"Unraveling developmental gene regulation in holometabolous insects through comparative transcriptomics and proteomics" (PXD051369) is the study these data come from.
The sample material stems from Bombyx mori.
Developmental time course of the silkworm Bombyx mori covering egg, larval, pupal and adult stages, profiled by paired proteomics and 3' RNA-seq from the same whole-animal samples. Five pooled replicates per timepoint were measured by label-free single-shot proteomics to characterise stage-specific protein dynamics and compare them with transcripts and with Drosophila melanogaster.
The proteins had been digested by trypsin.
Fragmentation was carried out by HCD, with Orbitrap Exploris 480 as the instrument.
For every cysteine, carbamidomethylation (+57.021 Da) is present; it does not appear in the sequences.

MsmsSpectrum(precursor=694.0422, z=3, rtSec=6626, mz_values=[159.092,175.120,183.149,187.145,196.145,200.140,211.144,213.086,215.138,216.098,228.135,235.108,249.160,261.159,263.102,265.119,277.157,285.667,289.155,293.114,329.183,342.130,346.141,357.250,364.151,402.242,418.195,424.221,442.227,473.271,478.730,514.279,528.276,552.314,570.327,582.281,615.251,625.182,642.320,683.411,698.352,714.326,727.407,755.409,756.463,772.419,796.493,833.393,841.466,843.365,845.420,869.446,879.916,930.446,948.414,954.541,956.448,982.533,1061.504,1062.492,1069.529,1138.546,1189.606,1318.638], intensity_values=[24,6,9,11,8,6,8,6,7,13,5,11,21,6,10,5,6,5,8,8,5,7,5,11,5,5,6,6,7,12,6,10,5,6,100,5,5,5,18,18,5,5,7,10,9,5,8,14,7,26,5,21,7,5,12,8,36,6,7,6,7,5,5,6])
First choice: NFDHTVELLSQLIPPSAAK - 0.99
Chemical formula: C94H150N24O29
Cleavages seen: 9 of 18
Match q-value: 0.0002
Residues whose order the peaks leave open: N1-T5, S10-Q11, P15-K19
Ion assignments: y2-H2O 200.140; y5-H2O 2+ 228.135; y6-NH3 2+ 277.157; y6 2+ 285.667; LSQ internal 329.183; PPSAA internal 424.221; y5 473.271; b8 2+ 478.730; y6-H2O 552.314; y6 570.327; b5 615.251; y7 683.411; b6 714.326; y8 796.493; b7 843.365; b8 956.448; b9 1069.529; b10-H2O 1138.546